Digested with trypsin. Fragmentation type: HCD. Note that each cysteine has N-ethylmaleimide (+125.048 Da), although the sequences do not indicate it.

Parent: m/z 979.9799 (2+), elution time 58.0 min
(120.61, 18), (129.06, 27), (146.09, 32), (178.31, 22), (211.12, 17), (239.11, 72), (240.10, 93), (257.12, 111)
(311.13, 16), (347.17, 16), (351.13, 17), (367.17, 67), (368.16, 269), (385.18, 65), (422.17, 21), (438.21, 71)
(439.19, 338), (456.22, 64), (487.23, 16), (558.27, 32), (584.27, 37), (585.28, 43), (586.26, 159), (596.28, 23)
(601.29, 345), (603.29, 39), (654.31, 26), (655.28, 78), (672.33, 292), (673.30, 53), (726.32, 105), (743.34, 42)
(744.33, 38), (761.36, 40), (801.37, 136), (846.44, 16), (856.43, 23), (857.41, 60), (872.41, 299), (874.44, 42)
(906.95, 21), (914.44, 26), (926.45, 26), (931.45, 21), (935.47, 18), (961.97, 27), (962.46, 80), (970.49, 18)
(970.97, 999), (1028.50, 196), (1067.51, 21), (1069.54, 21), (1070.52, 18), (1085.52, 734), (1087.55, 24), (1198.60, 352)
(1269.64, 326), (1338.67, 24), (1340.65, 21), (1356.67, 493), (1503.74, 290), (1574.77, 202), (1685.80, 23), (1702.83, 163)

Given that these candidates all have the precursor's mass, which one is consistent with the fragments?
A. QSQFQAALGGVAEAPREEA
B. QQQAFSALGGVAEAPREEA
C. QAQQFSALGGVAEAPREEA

Best fit: B

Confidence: 0.99
Labelled peaks: 239.11: b(2)-H2O, 240.10: b(2)-NH3, 257.12: b(2), 347.17: internal QAF, 367.17: b(3)-H2O, 368.16: b(3)-NH3, 385.18: b(3), 438.21: b(4)-H2O, 439.19: b(4)-NH3, 456.22: b(4), 584.27: y(5)-NH3, 585.28: b(5)-H2O, 586.26: b(5)-NH3, 601.29: y(5), 603.29: b(5), 672.33: y(6), 673.30: b(6)-NH3, 743.34: b(7)-H2O, 744.33: b(7)-NH3, 761.36: b(7), 801.37: y(7), 856.43: b(8)-H2O, 857.41: b(8)-NH3, 872.41: y(8), 874.44: b(8), 906.95: y(18)-H2O²⁺, 914.44: b(9)-NH3, 926.45: b(18)-H2O²⁺, 931.45: b(9), 970.97: prec-H2O²⁺, 1028.50: y(10), 1067.51: y(11)-H2O, 1069.54: b(11)-H2O, 1070.52: b(11)-NH3, 1085.52: y(11), 1087.55: b(11), 1198.60: y(12), 1269.64: y(13), 1338.67: y(14)-H2O, 1340.65: b(14)-H2O, 1356.67: y(14), 1503.74: y(15), 1574.77: y(16), 1685.80: y(17)-NH3, 1702.83: y(17)